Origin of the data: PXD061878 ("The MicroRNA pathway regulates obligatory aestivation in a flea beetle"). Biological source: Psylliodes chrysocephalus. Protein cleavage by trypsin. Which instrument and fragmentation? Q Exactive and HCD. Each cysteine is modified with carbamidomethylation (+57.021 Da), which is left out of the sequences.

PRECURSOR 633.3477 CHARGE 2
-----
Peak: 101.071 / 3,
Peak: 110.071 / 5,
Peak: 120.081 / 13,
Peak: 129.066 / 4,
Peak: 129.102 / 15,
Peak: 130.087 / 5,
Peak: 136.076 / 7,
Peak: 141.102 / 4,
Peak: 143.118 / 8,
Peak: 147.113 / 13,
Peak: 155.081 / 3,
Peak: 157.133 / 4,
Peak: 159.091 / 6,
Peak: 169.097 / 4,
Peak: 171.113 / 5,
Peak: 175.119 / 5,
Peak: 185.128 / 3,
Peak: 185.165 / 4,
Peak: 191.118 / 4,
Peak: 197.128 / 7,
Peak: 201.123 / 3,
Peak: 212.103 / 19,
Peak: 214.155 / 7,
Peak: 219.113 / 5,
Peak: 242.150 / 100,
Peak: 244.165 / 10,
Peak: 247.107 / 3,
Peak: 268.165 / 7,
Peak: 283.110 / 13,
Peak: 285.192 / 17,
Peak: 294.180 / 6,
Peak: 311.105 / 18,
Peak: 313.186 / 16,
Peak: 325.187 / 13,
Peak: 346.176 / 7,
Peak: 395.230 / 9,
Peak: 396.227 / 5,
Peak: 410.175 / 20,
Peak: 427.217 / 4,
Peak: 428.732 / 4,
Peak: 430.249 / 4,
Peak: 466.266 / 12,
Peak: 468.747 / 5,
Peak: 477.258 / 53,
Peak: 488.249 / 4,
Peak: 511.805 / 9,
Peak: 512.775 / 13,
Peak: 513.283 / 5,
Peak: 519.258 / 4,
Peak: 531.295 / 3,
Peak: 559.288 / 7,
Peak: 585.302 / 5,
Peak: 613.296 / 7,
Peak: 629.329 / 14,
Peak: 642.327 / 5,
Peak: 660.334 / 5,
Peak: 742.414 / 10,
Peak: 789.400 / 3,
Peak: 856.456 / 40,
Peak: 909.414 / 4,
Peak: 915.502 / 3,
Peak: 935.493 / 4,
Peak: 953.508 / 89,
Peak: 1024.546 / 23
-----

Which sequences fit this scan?
1. AGIAPNLYATFK (0.99)

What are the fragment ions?
101.071 a(2)+; 120.081 F immonium; 129.066 b(2)+; 129.102 y(1)-H2O+; 130.087 y(1)-NH3+; 136.076 Y immonium; 141.102 int. AP-CO; 143.118 int. GI-CO; 147.113 y(1)+; 157.133 int. IA-CO; 169.097 int. AP; 171.113 int. GI; 185.128 int. IA; 212.103 int. PN; 214.155 a(3)+; 242.150 b(3)+; 285.192 a(4)+; 294.180 y(2)+; 313.186 b(4)+; 325.187 int. PNL; 395.230 y(3)+; 396.227 int. IAPN; 428.732 y(7)++; 466.266 y(4)+; 468.747 y(8)-NH3++; 477.258 y(8)++; 488.249 int. PNLY; 512.775 y(9)++; 559.288 int. PNLYA; 629.329 y(5)+; 660.334 int. PNLYAT; 742.414 y(6)+; 856.456 y(7)+; 935.493 y(8)-H2O+; 953.508 y(8)+; 1024.546 y(9)+

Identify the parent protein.
ethanolamine kinase (PSYICH_LOCUS14559, A0A9P0DC70), residues 95 to 106.

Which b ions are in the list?
b2, b3 and b4.

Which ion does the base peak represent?
m/z 242.150 is labelled b(3)+, which refers to the first 3 residues (AGI), charge 1+.